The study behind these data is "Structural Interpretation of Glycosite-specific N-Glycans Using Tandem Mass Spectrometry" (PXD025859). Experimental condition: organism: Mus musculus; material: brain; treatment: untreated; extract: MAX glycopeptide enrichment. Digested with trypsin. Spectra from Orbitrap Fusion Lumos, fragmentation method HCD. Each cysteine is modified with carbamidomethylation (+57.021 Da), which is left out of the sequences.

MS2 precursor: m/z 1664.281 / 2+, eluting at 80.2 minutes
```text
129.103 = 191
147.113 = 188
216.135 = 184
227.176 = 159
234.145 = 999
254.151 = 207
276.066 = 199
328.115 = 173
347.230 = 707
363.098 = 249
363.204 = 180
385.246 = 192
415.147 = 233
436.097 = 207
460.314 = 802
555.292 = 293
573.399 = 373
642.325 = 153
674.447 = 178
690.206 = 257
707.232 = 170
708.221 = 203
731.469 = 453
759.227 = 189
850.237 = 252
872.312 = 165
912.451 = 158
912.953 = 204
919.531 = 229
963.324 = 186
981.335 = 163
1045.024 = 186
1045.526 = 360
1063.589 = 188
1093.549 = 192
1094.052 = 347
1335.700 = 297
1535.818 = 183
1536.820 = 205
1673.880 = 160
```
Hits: {"ESESCDCLQGFQLTHSLGGGTGSGMGTLLISK": "highly likely, 90%"}
Chemical formula: C137H223N39O51S3
Calculated monoisotopic mass: 3326.5217 Da
Intensity explained: 72%
Bond coverage: 13 of 31
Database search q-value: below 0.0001
Measured neutral mass: 3326.547 Da
Residues whose order the peaks leave open: E1-D6, C7-L8, Q9-H15, S16-L17, G18-T21, G22-S23, G24-M25
Fragment annotation:
```text
129.103 = 191 <y1-18>
147.113 = 188 <y1>
216.135 = 184 <y2-18>
227.176 = 159 <int LL>
234.145 = 999 <y2>
254.151 = 207 <?>
276.066 = 199 <int CD>
328.115 = 173 <b3-18>
347.230 = 707 <y3>
363.098 = 249 <int SCD>
363.204 = 180 <?>
385.246 = 192 <int GTLL>
415.147 = 233 <b4-18>
436.097 = 207 <int CDC>
460.314 = 802 <y4>
555.292 = 293 <?>
573.399 = 373 <y5>
642.325 = 153 <?>
674.447 = 178 <y6>
690.206 = 257 <b6-18>
707.232 = 170 <?>
708.221 = 203 <b6>
731.469 = 453 <y7>
759.227 = 189 <?>
850.237 = 252 <b7-18>
872.312 = 165 <?>
912.451 = 158 <?>
912.953 = 204 <?>
919.531 = 229 <y9>
963.324 = 186 <b8-18>
981.335 = 163 <b8>
1045.024 = 186 <?>
1045.526 = 360 <?>
1063.589 = 188 <y11>
1093.549 = 192 <?>
1094.052 = 347 <?>
1335.700 = 297 <y15>
1535.818 = 183 <y17>
1536.820 = 205 <y17 isotope>
1673.880 = 160 <?>
```